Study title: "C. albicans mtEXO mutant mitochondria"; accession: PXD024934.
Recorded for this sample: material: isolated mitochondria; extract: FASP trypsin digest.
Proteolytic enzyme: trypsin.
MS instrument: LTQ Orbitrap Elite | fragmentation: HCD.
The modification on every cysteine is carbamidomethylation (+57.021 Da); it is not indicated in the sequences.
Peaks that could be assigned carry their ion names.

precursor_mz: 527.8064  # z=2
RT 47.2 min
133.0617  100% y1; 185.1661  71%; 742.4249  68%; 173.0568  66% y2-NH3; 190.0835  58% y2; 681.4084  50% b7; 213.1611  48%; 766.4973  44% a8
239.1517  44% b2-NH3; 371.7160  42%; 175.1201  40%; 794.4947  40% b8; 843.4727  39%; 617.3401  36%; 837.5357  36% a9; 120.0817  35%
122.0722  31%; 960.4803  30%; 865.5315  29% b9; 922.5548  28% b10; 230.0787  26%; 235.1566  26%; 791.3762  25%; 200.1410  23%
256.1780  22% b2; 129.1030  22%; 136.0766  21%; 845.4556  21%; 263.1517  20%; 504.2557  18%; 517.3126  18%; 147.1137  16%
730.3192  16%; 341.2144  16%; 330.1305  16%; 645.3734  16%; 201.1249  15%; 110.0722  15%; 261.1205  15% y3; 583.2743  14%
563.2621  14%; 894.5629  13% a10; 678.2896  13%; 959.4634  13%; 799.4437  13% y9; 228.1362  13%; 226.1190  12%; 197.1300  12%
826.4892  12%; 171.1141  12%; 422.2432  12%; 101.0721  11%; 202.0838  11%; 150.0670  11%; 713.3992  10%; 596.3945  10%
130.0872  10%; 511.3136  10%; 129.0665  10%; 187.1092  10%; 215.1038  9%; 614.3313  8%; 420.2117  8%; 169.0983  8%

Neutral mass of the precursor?
Applying (m/z − 1.00728) × 2 yields 1053.598 Da.

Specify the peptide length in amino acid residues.
11 residues.

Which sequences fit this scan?
VRPGTIGLAGN (0.99)

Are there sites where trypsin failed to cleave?
None present.